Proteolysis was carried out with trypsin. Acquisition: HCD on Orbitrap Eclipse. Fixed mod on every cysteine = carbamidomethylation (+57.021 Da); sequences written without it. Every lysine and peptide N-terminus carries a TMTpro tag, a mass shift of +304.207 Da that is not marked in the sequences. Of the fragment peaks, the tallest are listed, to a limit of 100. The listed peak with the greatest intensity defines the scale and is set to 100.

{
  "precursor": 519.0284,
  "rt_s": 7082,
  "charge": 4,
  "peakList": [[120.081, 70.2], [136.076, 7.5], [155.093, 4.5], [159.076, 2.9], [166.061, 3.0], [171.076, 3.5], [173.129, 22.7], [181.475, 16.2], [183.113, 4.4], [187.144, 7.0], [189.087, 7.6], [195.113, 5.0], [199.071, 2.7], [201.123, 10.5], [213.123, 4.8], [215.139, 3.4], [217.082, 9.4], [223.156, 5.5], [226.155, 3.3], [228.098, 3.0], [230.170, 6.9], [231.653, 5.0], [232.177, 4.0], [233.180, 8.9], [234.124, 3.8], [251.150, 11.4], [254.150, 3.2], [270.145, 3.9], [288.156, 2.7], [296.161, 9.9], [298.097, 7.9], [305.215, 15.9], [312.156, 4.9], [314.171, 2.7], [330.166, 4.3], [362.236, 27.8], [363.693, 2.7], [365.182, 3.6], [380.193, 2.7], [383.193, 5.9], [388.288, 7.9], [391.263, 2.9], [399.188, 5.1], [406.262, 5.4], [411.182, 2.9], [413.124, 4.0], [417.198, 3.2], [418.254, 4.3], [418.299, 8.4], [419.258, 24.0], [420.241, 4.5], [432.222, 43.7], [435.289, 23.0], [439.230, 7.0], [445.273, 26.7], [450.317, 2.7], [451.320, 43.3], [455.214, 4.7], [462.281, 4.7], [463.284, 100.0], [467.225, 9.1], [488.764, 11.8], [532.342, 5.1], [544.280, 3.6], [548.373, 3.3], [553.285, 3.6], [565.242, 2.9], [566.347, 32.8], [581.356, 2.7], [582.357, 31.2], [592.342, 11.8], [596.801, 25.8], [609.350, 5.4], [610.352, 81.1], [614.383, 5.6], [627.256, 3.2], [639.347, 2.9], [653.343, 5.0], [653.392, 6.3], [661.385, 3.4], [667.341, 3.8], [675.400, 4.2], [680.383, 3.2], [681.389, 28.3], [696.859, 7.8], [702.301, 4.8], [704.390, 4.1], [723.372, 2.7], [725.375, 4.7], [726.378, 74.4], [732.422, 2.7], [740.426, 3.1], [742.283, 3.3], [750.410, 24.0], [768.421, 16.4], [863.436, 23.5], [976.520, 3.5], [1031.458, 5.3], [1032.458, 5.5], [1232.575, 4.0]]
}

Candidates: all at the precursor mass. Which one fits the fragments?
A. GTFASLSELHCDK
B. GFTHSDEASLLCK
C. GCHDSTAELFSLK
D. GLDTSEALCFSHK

A
Matched b and y ions by option: 17 for A, 4 for B, 3 for C and 3 for D.

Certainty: high
Peak identities: 120.081 is imm. F, 159.076 is internal AS, 173.129 is internal SL-28, 183.113 is internal SL-18, 189.087 is internal SE-28, 199.071 is internal SE-18, 201.123 is internal SL, 217.082 is internal SE, 223.156 is internal LH-28, 251.150 is internal LH, 270.145 is internal SLS-18, 288.156 is internal SLS, 298.097 is internal HC, 305.215 is intact tag, 312.156 is internal LSE-18, 330.166 is internal LSE, 362.236 is b1, 363.693 is y3^2, 380.193 is internal ELH, 411.182 is internal LHC, 413.124 is internal HCD, 417.198 is internal SLSE, 432.222 is y4^2, 435.289 is a2, 445.273 is b2-18, 451.320 is y1, 463.284 is b2, 467.225 is internal SELH, 488.764 is y5^2, 544.280 is y6-18^2, 553.285 is y6^2, 566.347 is y2, 582.357 is a3, 592.342 is b3-18, 596.801 is y7^2, 610.352 is b3, 653.343 is y8^2, 653.392 is a4, 681.389 is b4, 696.859 is y9^2, 723.372 is y10-18^2, 726.378 is y3, 740.426 is a5, 750.410 is b5-18, 768.421 is b5, 863.436 is y4, 976.520 is y5